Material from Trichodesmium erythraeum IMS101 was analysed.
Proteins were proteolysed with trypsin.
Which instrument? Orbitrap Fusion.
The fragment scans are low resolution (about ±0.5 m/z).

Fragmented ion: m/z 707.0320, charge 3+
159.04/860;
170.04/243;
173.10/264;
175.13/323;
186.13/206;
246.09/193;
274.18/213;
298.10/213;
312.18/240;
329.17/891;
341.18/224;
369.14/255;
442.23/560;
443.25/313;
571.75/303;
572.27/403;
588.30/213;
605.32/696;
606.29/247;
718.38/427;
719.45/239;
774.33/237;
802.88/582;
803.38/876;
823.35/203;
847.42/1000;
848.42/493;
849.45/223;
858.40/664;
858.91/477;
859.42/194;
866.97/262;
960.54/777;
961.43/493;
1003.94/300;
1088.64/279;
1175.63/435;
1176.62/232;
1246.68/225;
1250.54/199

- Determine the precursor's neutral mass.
  Neutral mass = 3 × (m/z − 1.00728) = 2118.074 Da.

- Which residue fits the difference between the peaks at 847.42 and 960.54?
  A gap of 113.12 fits leucine or isoleucine (L/I), residue mass 113.08.

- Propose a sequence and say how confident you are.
  ISWQGGDEASKLELYLPGR
Match confidence: very high, 99%

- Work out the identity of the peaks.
  Imm-W 159.04, a2 173.10, y1 175.13, y3-17 312.18, y3 329.17, b3-18 369.14, y4 442.23, b5 572.27, y10(2+) or y5-17 588.30, y5 605.32, y5 13C 606.29, y6 718.38, y6 13C 719.45, y14(2+) 774.33, y15(2+) 803.38, y7 847.42, y7 13C 848.42, y16(2+) 866.97, y8 960.54, y8 13C 961.43, y18(2+) 1003.94, y9 1088.64, y10 1175.63, y10 13C 1176.62, y11 1246.68